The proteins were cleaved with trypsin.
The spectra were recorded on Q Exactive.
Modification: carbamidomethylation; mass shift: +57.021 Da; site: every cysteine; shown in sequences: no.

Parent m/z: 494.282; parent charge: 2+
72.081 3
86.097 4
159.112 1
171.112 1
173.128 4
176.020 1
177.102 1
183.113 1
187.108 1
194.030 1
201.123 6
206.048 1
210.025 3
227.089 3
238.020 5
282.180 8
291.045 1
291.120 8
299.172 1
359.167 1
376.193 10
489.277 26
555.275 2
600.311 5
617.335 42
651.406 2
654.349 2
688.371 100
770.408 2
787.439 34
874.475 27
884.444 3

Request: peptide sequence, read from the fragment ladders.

Precursor: m/z 494.282; charge: 2+; neutral mass: 986.549 Da.

Here is the y series, read from the C-terminus and starting from water plus a proton (19.018):
y? 376.193: +357.175 = an open gap
y? 489.277: +113.084 = L/I
y? 617.335: +128.058 = Q
y? 688.371: +71.036 = A
y? 787.439: +99.068 = V
y? 874.475: +87.036 = S
Subtract the last y ion from the whole peptide (MH+): 113.08 = L/I

From these steps alone: LSVAQL[gap 357.175]. Read L as L or I.

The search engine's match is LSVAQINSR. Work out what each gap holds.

NSR weighs 357.176, for the gap of 357.175.
Peptide mass: 986.551 Da (calculated).

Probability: 0.99
Assigned peaks: 72.081 Imm-V | 86.097 Imm-L/I | 159.112 int. SV-28 | 171.112 int. VA | 173.128 a2 | 183.113 b2-18 | 187.108 int. SV | 201.123 b2 | 282.180 b3-18 | 299.172 int. VAQ | 359.167 y3-17 | 376.193 y3 | 489.277 y4 | 600.311 y5-17 | 617.335 y5 | 688.371 y6 | 770.408 y7-17 | 787.439 y7 | 874.475 y8